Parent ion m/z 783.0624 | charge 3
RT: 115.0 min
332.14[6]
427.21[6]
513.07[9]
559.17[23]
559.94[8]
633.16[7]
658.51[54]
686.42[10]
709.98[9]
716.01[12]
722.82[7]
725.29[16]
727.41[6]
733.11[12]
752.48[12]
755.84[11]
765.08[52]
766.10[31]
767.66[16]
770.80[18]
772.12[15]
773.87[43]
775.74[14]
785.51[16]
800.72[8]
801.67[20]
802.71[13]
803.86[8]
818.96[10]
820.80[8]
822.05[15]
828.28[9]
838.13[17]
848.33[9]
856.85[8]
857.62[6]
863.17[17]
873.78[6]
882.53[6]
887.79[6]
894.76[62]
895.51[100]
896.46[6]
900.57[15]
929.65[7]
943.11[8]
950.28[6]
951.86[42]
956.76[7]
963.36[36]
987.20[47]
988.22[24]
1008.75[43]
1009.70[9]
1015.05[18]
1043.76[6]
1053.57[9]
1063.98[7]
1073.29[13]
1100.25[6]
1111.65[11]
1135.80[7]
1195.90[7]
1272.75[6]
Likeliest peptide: SDENINGFVSLLDDPDTVIRK
Estimated confidence: fairly high
Next best: n/a
Mods: none
Formula: C101H163N27O37
Theoretical neutral mass: 2346.1703 Da
Precursor error: -2.1 ppm
Explained intensity: 22%
Bond coverage: 7 of 20
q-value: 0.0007
Protein's organism: Eubacterium maltosivorans
Fragment matches:
332.14[6] (b3)
427.21[6] (unknown)
513.07[9] (unknown)
559.17[23] (b5)
559.94[8] (unknown)
633.16[7] (unknown)
658.51[54] (unknown)
686.42[10] (y12 2+)
709.98[9] (unknown)
716.01[12] (y19 3+)
722.82[7] (unknown)
725.29[16] (unknown)
727.41[6] (unknown)
733.11[12] (unknown)
752.48[12] (unknown)
755.84[11] (unknown)
765.08[52] (unknown)
766.10[31] (unknown)
767.66[16] (unknown)
770.80[18] (unknown)
772.12[15] (unknown)
773.87[43] (unknown)
775.74[14] (unknown)
785.51[16] (unknown)
800.72[8] (unknown)
801.67[20] (unknown)
802.71[13] (unknown)
803.86[8] (unknown)
818.96[10] (unknown)
820.80[8] (unknown)
822.05[15] (unknown)
828.28[9] (y7)
838.13[17] (y15 2+)
848.33[9] (unknown)
856.85[8] (unknown)
857.62[6] (unknown)
863.17[17] (unknown)
873.78[6] (unknown)
882.53[6] (unknown)
887.79[6] (unknown)
894.76[62] (y16 2+)
895.51[100] (unknown)
896.46[6] (unknown)
900.57[15] (unknown)
929.65[7] (unknown)
943.11[8] (unknown)
950.28[6] (unknown)
951.86[42] (y17 2+)
956.76[7] (unknown)
963.36[36] (unknown)
987.20[47] (unknown)
988.22[24] (unknown)
1008.75[43] (y18 2+)
1009.70[9] (unknown)
1015.05[18] (unknown)
1043.76[6] (unknown)
1053.57[9] (unknown)
1063.98[7] (unknown)
1073.29[13] (y19 2+)
1100.25[6] (unknown)
1111.65[11] (unknown)
1135.80[7] (unknown)
1195.90[7] (unknown)
1272.75[6] (unknown)

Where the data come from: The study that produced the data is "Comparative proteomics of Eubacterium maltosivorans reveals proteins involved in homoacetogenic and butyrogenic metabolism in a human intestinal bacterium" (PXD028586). Sample organism: Eubacterium maltosivorans. Experimental condition: material: cells; time: late exponential phase. Proteins were digested with trypsin. Measured on LTQ Orbitrap (CID). Fragment masses are of low resolution, good to about 0.5 m/z.